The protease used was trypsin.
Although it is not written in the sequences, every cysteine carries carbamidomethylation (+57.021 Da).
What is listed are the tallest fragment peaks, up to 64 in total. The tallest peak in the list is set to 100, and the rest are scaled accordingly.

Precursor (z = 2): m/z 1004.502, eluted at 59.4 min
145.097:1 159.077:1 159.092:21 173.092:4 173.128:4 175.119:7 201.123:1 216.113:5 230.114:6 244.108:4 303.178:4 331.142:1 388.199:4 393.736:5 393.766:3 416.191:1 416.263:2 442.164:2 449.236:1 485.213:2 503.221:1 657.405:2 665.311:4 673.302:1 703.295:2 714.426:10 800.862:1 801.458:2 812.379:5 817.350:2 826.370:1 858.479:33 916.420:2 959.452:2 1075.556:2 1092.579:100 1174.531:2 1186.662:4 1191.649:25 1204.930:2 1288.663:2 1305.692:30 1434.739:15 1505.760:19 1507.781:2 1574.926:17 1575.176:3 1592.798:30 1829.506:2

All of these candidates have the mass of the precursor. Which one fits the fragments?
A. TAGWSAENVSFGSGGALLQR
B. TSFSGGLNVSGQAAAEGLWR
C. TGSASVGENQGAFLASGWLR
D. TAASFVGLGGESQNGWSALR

A, TAGWSAENVSFGSGGALLQR.

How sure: near certain, 99%
Assigned peaks:
m/z 175.119: y1
m/z 303.178: y2
m/z 416.263: y3
m/z 657.405: y6
m/z 714.426: y7
m/z 801.458: y8
m/z 858.479: y9
m/z 1092.579: y11
m/z 1191.649: y12
m/z 1305.692: y13
m/z 1434.739: y14
m/z 1505.760: y15
m/z 1592.798: y16
m/z 173.092: b2
m/z 230.114: b3
m/z 416.191: b4
m/z 503.221: b5
m/z 817.350: b8
m/z 916.420: b9
m/z 1075.556: y11-NH3
m/z 1288.663: y13-NH3
m/z 485.213: b5-H2O
m/z 145.097: a2
m/z 388.199: a4
m/z 159.077: int SA
m/z 216.113: int GW-CO
m/z 244.108: int GW
m/z 331.142: int GWS
m/z 159.092: imm(W)